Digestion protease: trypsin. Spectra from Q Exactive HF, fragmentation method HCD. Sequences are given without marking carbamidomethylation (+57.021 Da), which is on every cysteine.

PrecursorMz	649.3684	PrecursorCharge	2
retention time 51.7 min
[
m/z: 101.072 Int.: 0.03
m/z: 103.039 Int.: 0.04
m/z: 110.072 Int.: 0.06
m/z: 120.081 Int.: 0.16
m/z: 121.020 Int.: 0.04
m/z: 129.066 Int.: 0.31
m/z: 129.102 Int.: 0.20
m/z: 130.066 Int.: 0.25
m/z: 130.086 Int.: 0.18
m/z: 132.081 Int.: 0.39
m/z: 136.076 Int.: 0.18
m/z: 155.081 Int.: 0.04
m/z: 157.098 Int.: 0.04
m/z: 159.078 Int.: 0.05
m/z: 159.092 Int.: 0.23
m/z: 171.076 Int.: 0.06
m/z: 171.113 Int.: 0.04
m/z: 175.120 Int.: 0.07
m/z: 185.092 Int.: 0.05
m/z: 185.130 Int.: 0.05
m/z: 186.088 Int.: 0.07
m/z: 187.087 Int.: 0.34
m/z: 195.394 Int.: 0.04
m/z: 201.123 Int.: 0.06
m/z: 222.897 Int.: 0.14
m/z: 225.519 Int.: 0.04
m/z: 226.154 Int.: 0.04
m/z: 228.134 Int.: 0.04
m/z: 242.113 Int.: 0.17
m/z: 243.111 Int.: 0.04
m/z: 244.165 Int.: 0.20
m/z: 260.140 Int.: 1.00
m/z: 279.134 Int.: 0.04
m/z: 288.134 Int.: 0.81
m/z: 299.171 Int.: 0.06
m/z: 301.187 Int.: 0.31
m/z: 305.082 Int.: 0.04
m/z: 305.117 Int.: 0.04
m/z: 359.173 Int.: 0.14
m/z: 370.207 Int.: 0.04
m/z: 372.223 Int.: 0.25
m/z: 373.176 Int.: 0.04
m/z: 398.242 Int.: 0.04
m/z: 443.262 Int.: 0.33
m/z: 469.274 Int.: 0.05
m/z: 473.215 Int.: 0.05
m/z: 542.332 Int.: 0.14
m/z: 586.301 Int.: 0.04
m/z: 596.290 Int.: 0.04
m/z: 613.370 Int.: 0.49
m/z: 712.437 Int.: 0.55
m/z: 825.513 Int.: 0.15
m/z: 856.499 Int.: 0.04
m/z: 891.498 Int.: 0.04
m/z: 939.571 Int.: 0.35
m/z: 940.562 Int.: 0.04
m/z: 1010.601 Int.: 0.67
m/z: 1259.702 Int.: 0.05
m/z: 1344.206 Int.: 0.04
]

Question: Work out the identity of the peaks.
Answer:
101.072,int AG-CO
129.066,int AG
129.102,y1-H2O
130.086,y1-NH3
155.081,int GP
159.092,Imm-W
171.113,int VA
186.088,int AN
226.154,y2-H2O
228.134,int NL
244.165,y2
260.140,a2
288.134,b2
299.171,int ANL
301.187,y3
359.173,b3
372.223,y4
398.242,int ANLV
443.262,y5
473.215,b4
542.332,y6
586.301,b5
613.370,y7
712.437,y8
825.513,y9
939.571,y10
1010.601,y11

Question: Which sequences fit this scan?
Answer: TWANLVAVAAGPK
Probability correct: 0.99

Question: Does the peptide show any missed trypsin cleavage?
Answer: No.

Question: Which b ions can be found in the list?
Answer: b2, b3, b4 and b5.